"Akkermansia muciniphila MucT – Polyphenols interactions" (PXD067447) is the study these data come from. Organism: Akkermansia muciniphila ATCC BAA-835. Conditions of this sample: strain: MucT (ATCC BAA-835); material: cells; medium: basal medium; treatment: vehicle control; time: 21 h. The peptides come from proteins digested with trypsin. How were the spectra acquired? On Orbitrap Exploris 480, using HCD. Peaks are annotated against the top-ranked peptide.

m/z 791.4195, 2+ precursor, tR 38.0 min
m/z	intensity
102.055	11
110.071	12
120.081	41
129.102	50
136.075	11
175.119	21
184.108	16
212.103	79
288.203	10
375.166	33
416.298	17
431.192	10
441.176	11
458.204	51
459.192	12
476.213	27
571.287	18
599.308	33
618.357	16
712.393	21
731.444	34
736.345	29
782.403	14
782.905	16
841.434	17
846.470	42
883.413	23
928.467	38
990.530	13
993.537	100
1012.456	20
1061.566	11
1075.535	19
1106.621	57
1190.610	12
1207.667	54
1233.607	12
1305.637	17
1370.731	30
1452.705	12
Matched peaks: {"y(1)+ +R": 175.119, "y(2)+ +L": 288.203, "y(3)+ +K": 416.298, "y(5)+ +SD": 618.357, "y(6)+ +L": 731.444, "y(7)+ +D": 846.470, "y(8)+ +F": 993.537, "y(9)+ +L": 1106.621, "y(10)+ +T": 1207.667, "y(11)+ +Y": 1370.731, "b(2)+ +(+26.02)-AN": 212.103, "b(3)+ +Y": 375.166, "b(4)+ +T": 476.213, "b(4)-H2O+": 458.204, "b(4)-NH3+": 459.192, "b(5)-H2O+": 571.287, "a(2)+": 184.108, "precursor-NH3++": 782.905, "imm. F": 120.081, "imm. Y": 136.075}
Proposed peptide: (+26.02)-ANYTLFDLSDKLR
Probability correct: 85%
Alternatives: none found
Modified residues: an acetaldehyde adduct on the N-terminus
Share of listed intensity explained: 64%
Bonds covered: 10 of 12
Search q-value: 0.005
Protein's organism: Akkermansia muciniphila